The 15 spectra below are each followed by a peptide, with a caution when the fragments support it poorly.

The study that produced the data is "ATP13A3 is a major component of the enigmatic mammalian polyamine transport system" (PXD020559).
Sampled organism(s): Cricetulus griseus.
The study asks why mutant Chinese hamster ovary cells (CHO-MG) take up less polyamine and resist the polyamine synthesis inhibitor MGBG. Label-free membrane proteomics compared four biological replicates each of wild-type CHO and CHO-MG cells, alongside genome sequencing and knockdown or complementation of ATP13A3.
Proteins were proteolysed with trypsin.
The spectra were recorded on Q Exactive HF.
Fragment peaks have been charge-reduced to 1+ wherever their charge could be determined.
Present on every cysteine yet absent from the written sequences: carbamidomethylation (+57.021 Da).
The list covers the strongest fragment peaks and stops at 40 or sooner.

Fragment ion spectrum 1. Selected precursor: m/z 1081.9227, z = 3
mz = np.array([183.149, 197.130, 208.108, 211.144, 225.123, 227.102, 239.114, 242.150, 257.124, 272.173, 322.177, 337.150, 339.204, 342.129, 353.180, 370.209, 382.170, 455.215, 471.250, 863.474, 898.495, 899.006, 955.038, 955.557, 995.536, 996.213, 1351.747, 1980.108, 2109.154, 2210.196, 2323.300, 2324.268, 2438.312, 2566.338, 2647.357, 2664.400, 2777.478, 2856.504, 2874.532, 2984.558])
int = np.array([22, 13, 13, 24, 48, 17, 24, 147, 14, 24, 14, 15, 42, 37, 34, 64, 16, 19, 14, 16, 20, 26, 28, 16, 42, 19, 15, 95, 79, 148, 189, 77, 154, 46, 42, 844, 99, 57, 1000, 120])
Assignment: LQQPLPEDLTEALASGVILCQLANQLRPR
P(correct): 0.90
Annotation:
* 183.149 = internal PL-CO
* 211.144 = internal PL
* 225.123 = b2-NH3
* 227.102 = internal PE
* 242.150 = b2
* 257.124 = internal QQ
* 272.173 = y2
* 339.204 = internal QPL
* 342.129 = internal PED
* 353.180 = b3-NH3
* 370.209 = b3
* 455.215 = internal LPED
* 898.495 = y16++
* 955.038 = y17++
* 1980.108 = y18
* 2109.154 = y19
* 2210.196 = y20
* 2323.300 = y21
* 2438.312 = y22
* 2647.357 = y24-NH3
* 2664.400 = y24
* 2777.478 = y25
* 2856.504 = y26-H2O
* 2874.532 = y26
* 2984.558 = y27-H2O

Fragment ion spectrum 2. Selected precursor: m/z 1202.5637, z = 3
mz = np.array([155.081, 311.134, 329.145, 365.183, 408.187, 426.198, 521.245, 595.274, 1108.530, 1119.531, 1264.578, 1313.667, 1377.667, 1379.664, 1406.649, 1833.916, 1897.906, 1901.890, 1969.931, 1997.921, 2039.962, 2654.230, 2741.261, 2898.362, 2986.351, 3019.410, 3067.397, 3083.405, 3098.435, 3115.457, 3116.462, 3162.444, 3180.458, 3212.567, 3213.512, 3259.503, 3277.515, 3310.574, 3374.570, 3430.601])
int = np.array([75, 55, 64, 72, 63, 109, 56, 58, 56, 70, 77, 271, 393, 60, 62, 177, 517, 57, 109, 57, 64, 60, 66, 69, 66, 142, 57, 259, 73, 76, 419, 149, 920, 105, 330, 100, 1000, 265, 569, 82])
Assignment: SSGPPPPSGTSGSEAAAGAAAPASQHPATGTGAVQTEAM(+15.99)K
P(correct): 0.90
Annotation:
* 155.081 = internal GP
* 311.134 = b4-H2O
* 329.145 = b4
* 365.183 = y3
* 408.187 = b5-H2O
* 426.198 = b5
* 521.245 = internal PASQH
* 595.274 = y5
* 1108.530 = y11
* 1313.667 = y14-CH4SO
* 1377.667 = y14
* 1897.906 = y19
* 2039.962 = y21
* 2654.230 = y29
* 2741.261 = y30
* 2986.351 = y33
* 3019.410 = y34-CH4SO
* 3083.405 = y34
* 3116.462 = y35-CH4SO
* 3162.444 = y35-H2O
* 3180.458 = y35
* 3213.512 = y36-CH4SO
* 3259.503 = y36-H2O
* 3277.515 = y36
* 3310.574 = y37-CH4SO
* 3374.570 = y37

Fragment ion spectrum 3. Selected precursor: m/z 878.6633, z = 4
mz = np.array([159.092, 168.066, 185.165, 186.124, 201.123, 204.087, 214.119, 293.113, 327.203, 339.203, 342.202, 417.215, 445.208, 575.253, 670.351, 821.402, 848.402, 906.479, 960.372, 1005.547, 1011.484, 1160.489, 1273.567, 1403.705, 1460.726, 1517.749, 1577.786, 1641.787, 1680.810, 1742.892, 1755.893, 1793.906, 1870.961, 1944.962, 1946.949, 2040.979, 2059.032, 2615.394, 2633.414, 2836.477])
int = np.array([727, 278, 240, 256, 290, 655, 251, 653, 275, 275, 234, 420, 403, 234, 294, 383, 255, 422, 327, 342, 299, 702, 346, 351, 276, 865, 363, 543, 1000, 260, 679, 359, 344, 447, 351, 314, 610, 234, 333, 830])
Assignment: LVELSSGTGGDEEEEWLYGGPWDVHVHSDLAK
P(correct): 0.90
Annotation:
* 159.092 = immonium W
* 185.165 = a2
* 201.123 = y2-NH3
* 342.202 = b3
* 670.351 = y6
* 906.479 = y8
* 1005.547 = y9
* 1403.705 = y12
* 1460.726 = y13
* 1517.749 = y14
* 1680.810 = y15
* 1793.906 = y16

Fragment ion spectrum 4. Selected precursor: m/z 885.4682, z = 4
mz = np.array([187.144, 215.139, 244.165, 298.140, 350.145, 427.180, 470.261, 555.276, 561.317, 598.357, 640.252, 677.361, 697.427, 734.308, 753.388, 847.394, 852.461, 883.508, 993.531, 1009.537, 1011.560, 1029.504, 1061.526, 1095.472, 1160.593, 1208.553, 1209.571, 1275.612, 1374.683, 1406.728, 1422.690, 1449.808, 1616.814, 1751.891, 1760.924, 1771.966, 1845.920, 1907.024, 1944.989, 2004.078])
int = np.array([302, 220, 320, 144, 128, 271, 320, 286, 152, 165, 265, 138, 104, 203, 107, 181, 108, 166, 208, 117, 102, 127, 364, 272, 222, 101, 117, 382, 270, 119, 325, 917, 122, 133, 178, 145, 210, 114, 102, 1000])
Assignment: TILPHDPTADVFDIPAEEKPVEIQWVKPEPK
P(correct): 0.90
Annotation:
* 187.144 = a2
* 215.139 = b2
* 244.165 = y2
* 298.140 = internal PAE
* 350.145 = internal PHD
* 427.180 = internal PAEE
* 470.261 = y4
* 555.276 = internal PAEEK
* 598.357 = y5
* 677.361 = b6
* 697.427 = y6
* 753.388 = internal PVEIQW
* 883.508 = y7
* 993.531 = y17-H2O++
* 1011.560 = y8
* 1061.526 = b10
* 1160.593 = b11
* 1422.690 = b13
* 1449.808 = y12
* 1907.024 = y16
* 2004.078 = y17

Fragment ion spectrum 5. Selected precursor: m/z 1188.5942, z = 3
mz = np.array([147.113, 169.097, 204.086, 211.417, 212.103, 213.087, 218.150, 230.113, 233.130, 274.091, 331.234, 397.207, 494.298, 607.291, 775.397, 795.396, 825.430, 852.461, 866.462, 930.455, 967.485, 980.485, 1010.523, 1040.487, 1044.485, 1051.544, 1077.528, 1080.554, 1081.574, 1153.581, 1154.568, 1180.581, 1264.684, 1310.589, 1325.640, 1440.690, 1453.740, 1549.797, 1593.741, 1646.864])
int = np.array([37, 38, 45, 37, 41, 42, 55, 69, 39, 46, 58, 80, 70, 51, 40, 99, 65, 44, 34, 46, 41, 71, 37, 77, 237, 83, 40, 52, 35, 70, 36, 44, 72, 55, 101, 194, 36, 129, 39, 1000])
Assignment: M(+15.99)LGFTNHINPALDFTQTPPGMLALDNMLYLAK
P(correct): 0.90
Annotation:
* 147.113 = y1
* 169.097 = internal PA
* 212.103 = internal NP
* 218.150 = y2
* 230.113 = internal TQ
* 233.130 = a2
* 331.234 = y3
* 397.207 = internal PALD
* 494.298 = y4
* 775.397 = y14++
* 852.461 = y7
* 930.455 = b8
* 967.485 = y8
* 980.485 = y18-NH3++
* 1044.485 = b9
* 1264.684 = y11
* 1440.690 = b13
* 1549.797 = y14
* 1646.864 = y15

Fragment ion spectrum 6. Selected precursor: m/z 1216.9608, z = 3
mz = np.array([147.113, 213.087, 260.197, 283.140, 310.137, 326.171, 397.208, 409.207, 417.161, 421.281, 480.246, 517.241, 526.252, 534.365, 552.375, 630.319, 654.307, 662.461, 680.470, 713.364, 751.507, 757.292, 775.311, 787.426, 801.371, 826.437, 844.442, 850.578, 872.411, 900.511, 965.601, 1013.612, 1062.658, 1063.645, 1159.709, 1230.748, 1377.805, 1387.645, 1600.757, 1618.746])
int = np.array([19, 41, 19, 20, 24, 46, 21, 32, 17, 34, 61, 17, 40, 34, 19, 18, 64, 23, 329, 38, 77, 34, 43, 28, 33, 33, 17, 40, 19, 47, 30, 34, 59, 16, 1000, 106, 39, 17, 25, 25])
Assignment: TEADTEQPGQYALTLPDLAEQFAPPDVAPPLLIK
P(correct): 0.90
Annotation:
* 147.113 = y1
* 213.087 = b2-H2O
* 260.197 = y2
* 283.140 = internal QPG
* 310.137 = internal PPD
* 326.171 = internal LPD
* 397.208 = internal PDLA
* 409.207 = internal PPDV
* 417.161 = b4
* 421.281 = internal PPLL
* 480.246 = internal PPDVA
* 517.241 = internal PGQYA
* 526.252 = internal PDLAE
* 534.365 = internal PPLLI
* 654.307 = internal PDLAEQ
* 680.470 = y6
* 751.507 = y7
* 757.292 = b7-H2O
* 775.311 = b7
* 850.578 = y8
* 965.601 = y9
* 1062.658 = y10
* 1159.709 = y11
* 1230.748 = y12
* 1377.805 = y13
* 1600.757 = b15-H2O
* 1618.746 = b15

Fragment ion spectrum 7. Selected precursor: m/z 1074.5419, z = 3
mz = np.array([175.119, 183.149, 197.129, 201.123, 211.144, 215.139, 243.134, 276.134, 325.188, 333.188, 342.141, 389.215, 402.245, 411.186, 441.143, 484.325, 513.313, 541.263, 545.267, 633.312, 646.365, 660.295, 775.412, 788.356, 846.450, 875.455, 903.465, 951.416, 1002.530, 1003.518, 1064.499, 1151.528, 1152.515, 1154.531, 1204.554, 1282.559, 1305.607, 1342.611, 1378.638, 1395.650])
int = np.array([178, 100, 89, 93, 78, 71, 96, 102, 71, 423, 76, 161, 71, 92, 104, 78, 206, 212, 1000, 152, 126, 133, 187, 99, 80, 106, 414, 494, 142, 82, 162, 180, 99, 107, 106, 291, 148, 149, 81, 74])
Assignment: LFQLQTLGLTGNPLSQDIMSLYQDPDGTR
P(correct): 0.90
Annotation:
* 175.119 = y1
* 183.149 = internal PL-CO
* 197.129 = internal TL-H2O
* 201.123 = internal LS
* 211.144 = internal PL
* 215.139 = internal TL
* 276.134 = internal FQ
* 325.188 = internal NPL
* 333.188 = y3
* 389.215 = b3
* 541.263 = internal PLSQD
* 545.267 = y5
* 660.295 = y6
* 788.356 = y7
* 951.416 = y8
* 1064.499 = y9
* 1151.528 = y10
* 1282.559 = y11
* 1378.638 = y12-NH3
* 1395.650 = y12

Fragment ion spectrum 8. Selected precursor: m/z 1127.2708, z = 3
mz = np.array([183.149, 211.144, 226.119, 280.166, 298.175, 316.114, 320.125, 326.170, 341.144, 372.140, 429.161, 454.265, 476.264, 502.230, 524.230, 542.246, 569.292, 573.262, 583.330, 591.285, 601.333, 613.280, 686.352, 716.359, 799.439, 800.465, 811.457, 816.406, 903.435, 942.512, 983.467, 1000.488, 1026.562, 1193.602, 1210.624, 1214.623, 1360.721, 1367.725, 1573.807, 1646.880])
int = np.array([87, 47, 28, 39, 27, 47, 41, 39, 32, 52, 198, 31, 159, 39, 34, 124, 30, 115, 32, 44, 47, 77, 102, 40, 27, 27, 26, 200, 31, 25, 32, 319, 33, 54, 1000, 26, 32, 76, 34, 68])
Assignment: SIFGDALLIDPLDKFPLSAGVPLPSPQDLMGR
P(correct): 0.60
Annotation:
* 183.149 = internal PL-CO
* 211.144 = internal PL
* 226.119 = internal PQ
* 280.166 = internal PLS-H2O
* 298.175 = internal PLS
* 320.125 = internal FGD
* 326.170 = internal IDP
* 341.144 = internal PQD
* 454.265 = internal PLDK
* 476.264 = y4
* 502.230 = b5-H2O
* 573.262 = b6-H2O
* 601.333 = internal PLDKF
* 686.352 = b7-H2O
* 799.439 = b8-H2O
* 816.406 = y7
* 903.435 = y8
* 983.467 = y9-NH3
* 1000.488 = y9
* 1193.602 = y11-NH3
* 1210.624 = y11
* 1646.880 = y31++

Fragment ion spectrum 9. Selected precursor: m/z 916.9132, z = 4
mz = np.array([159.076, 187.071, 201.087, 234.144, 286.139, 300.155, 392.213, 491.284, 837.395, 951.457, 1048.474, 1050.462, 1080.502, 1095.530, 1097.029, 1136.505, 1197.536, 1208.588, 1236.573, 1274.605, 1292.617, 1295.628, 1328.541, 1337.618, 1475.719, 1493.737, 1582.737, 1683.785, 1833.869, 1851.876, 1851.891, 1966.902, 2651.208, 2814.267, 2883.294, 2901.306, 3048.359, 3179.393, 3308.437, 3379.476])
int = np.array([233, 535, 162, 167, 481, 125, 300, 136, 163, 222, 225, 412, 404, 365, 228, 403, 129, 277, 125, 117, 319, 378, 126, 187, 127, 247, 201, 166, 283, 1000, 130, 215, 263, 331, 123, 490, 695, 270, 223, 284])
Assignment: GEVAEMFSYEESNPKDPATGTESKEETTEVSASK
P(correct): 0.99
Annotation:
* 159.076 = a2
* 187.071 = b2
* 201.087 = internal AE
* 234.144 = y2
* 286.139 = b3
* 300.155 = internal EVA
* 392.213 = y4
* 491.284 = y5
* 951.457 = y9
* 1080.502 = y10
* 1208.588 = y11
* 1295.628 = y12
* 1582.737 = y15
* 1683.785 = y16
* 1833.869 = y18-H2O
* 1851.876 = y18
* 1966.902 = y19
* 2651.208 = y25
* 2814.267 = y26
* 2883.294 = y27-H2O
* 2901.306 = y27
* 3048.359 = y28
* 3179.393 = y29
* 3308.437 = y30
* 3379.476 = y31

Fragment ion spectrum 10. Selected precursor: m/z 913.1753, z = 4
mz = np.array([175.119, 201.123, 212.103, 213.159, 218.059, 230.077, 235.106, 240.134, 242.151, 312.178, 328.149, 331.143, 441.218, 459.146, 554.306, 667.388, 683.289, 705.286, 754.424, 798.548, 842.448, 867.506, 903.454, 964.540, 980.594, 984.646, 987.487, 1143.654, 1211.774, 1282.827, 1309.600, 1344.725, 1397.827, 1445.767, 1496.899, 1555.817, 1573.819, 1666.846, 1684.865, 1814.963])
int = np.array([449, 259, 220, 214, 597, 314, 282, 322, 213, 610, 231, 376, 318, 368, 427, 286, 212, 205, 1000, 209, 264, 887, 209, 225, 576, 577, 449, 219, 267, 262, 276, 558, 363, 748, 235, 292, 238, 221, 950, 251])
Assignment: NDNDPNCTYEGDNNVLLQQTSNYLLSLLEHR
P(correct): 0.99
Annotation:
* 175.119 = y1
* 201.123 = internal LS
* 212.103 = internal PN
* 213.159 = internal VL
* 230.077 = b2
* 242.151 = internal LQ
* 312.178 = y2
* 441.218 = y3
* 459.146 = b4
* 554.306 = y4
* 667.388 = y5
* 754.424 = y6
* 842.448 = y14-H2O++
* 867.506 = y7
* 964.540 = y16++
* 980.594 = y8
* 1143.654 = y9
* 1344.725 = y11
* 1445.767 = y12
* 1555.817 = y13-H2O
* 1573.819 = y13
* 1684.865 = y14-NH3
* 1814.963 = y15

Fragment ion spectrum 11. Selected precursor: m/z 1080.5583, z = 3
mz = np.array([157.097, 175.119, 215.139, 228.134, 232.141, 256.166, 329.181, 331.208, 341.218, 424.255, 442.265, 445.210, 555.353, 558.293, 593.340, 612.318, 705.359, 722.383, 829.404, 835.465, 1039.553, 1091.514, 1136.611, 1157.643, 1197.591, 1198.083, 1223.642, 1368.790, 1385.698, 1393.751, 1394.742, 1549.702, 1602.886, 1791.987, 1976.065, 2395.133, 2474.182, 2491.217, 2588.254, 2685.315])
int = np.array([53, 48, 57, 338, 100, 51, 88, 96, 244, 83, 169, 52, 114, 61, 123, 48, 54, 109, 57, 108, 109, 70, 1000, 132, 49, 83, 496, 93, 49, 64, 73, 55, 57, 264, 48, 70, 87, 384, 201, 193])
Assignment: LNIITPPPPPDEVFDNSGLSPGFLEYVVGR
P(correct): 0.80
Other contenders: LNITIPPPPPDEVFDNSGLSPGFLEYVVGR (0.20)
The order of two neighbouring residues is in doubt.
Annotation under the best match:
* 157.097 = internal VG
* 175.119 = y1
* 215.139 = internal IT
* 228.134 = b2
* 232.141 = y2
* 256.166 = internal VVG
* 331.208 = y3
* 341.218 = b3
* 442.265 = internal NIIT
* 555.353 = b5
* 593.340 = y5
* 612.318 = y11++
* 705.359 = y6-NH3
* 722.383 = y6
* 835.465 = y7
* 1039.553 = y9
* 1091.514 = y20-H2O++
* 1136.611 = y10
* 1197.591 = y22++
* 1198.083 = y22++ isotope
* 1223.642 = y11
* 1393.751 = y13
* 1394.742 = y13 isotope
* 2474.182 = y23-NH3
* 2491.217 = y23
* 2588.254 = y24
* 2685.315 = y25

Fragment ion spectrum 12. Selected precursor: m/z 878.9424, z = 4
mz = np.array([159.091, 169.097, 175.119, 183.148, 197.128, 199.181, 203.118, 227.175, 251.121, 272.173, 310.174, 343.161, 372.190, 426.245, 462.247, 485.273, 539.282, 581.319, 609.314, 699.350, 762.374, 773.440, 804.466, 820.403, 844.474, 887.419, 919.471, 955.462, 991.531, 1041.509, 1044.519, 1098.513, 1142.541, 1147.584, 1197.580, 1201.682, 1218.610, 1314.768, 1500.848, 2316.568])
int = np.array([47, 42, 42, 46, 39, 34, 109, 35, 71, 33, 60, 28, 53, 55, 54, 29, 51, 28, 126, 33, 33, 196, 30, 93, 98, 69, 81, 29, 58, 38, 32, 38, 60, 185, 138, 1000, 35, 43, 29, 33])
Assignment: FMPGAHVFPGGVLDAADGSADWLPLFAPLHGPPR
P(correct): 0.90
Annotation:
* 159.091 = immonium W
* 169.097 = internal AP
* 175.119 = y1
* 251.121 = a2
* 272.173 = y2
* 426.245 = y4
* 462.247 = internal PGAHV
* 539.282 = internal PGGVLD
* 609.314 = internal PGAHVF
* 773.440 = y7
* 844.474 = y8
* 887.419 = b8
* 991.531 = y9
* 1041.509 = b10
* 1044.519 = y20++
* 1098.513 = b11
* 1197.580 = b12
* 1201.682 = y11
* 1314.768 = y12
* 1500.848 = y13

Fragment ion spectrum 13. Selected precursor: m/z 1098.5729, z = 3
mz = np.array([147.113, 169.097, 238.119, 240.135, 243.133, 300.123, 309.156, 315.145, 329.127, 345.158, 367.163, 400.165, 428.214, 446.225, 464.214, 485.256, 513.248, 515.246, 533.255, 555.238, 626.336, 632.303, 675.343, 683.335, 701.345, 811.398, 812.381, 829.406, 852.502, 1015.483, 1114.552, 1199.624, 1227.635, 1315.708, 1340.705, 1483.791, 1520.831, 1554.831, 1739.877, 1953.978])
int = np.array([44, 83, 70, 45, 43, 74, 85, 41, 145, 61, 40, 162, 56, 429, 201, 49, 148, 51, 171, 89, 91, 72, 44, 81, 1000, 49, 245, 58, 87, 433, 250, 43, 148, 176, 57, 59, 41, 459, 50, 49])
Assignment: LELFVLHPPPGDPAAPACALLVWQPASPSDK
P(correct): 0.90
Annotation:
* 147.113 = y1
* 169.097 = internal PA
* 240.135 = internal PAA
* 243.133 = b2
* 315.145 = internal WQ
* 329.127 = internal PAC
* 345.158 = internal CAL
* 367.163 = internal PPGD
* 400.165 = internal APAC
* 428.214 = y4-H2O
* 446.225 = y4
* 464.214 = internal PPPGD
* 513.248 = internal PACAL
* 515.246 = y5-H2O
* 533.255 = y5
* 555.238 = internal PASPSD
* 626.336 = internal PACALL
* 683.335 = y7-H2O
* 701.345 = y7
* 811.398 = y8-H2O
* 812.381 = y8-NH3
* 829.406 = y8
* 852.502 = b7
* 1015.483 = y9
* 1114.552 = y10
* 1227.635 = y11
* 1315.708 = b12
* 1483.791 = b14
* 1554.831 = b15
* 1739.877 = y16
* 1953.978 = b19

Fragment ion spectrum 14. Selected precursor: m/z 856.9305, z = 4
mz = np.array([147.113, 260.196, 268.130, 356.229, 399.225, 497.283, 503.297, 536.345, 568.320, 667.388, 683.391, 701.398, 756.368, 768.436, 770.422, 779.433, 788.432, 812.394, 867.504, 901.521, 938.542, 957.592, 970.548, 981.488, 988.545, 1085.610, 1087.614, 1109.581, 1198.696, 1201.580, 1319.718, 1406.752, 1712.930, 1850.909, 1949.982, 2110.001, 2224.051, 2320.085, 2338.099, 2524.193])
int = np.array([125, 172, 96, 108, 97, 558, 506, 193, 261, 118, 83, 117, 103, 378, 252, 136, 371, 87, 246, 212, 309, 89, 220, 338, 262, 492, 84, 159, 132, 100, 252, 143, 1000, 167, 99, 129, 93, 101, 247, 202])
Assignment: KGVAFPTSISVNNCVCHFSPLKSDQDYILK
P(correct): 0.99
Annotation:
* 147.113 = y1
* 260.196 = y2
* 356.229 = b4
* 399.225 = internal PTSI
* 503.297 = b5
* 536.345 = y4
* 683.391 = b7-H2O
* 701.398 = b7
* 770.422 = b8-H2O
* 779.433 = y6
* 788.432 = b8
* 901.521 = b9
* 981.488 = y8
* 988.545 = b10
* 1087.614 = b11
* 1109.581 = y9
* 1319.718 = y11
* 1406.752 = y12
* 1850.909 = y15
* 1949.982 = y16
* 2110.001 = y17
* 2224.051 = y18
* 2320.085 = y19-H2O
* 2338.099 = y19
* 2524.193 = y21

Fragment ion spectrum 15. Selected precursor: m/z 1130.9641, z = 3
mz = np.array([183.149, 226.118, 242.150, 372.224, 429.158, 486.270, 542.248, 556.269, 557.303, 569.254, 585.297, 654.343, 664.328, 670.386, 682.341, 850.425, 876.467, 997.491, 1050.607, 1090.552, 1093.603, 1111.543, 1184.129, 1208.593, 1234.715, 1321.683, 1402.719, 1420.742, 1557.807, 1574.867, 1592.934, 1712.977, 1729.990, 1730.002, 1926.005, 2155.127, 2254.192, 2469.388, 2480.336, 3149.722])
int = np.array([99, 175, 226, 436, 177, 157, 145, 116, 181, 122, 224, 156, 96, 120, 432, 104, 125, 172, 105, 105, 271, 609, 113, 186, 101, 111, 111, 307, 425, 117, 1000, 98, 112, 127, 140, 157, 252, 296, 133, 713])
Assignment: LQPPSGTELPAFNPIVHPSAITQVLLLANPQK
P(correct): 0.90
Annotation:
* 242.150 = b2
* 372.224 = y3
* 486.270 = y4
* 557.303 = y5
* 569.254 = internal PPSGTE
* 664.328 = b7-NH3
* 670.386 = y6
* 1234.715 = y23++
* 1592.934 = y15
* 1712.977 = y16-NH3
* 1729.990 = y16
* 3149.722 = y30